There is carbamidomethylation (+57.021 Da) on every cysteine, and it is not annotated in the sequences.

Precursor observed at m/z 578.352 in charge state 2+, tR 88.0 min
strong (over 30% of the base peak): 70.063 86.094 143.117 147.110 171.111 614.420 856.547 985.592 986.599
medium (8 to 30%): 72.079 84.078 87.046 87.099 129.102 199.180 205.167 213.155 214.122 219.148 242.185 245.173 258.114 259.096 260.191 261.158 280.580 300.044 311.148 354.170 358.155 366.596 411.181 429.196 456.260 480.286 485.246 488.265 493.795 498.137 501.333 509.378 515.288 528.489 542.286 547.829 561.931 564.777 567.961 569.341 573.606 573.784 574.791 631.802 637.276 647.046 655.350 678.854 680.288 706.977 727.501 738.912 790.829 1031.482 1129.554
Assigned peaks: 143.117 -> a2, 171.111 -> b2, 614.420 -> y6, 147.110 -> y1, 856.547 -> y8, 86.094 -> L/I immonium, 985.592 -> y9, 72.079 -> V immonium, 569.341 -> p-H2O(2+), 429.196 -> b4, 542.286 -> b5, 411.181 -> b4-H2O, 129.102 -> y1-H2O, 727.501 -> y7, 501.333 -> y5, 655.350 -> b6
Top candidate: AVEELLALIGK - 0.98
PTMs: none
Calculated monoisotopic mass: 1154.6911 Da
Share of listed intensity explained: 40%
Neutral mass: 1154.689 Da
Residues whose order the peaks leave open: A1-V2, A7-G10

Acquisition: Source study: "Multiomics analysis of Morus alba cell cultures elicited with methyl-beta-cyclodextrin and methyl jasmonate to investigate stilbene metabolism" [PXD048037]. Species sampled: Morus alba. Sample conditions: material: suspension culture cells; extract: total protein, phenol extraction, tryptic digest. The protease used was trypsin. The spectra come from 6550 iFunnel Q-TOF LC/MS, and fragmentation was by CID.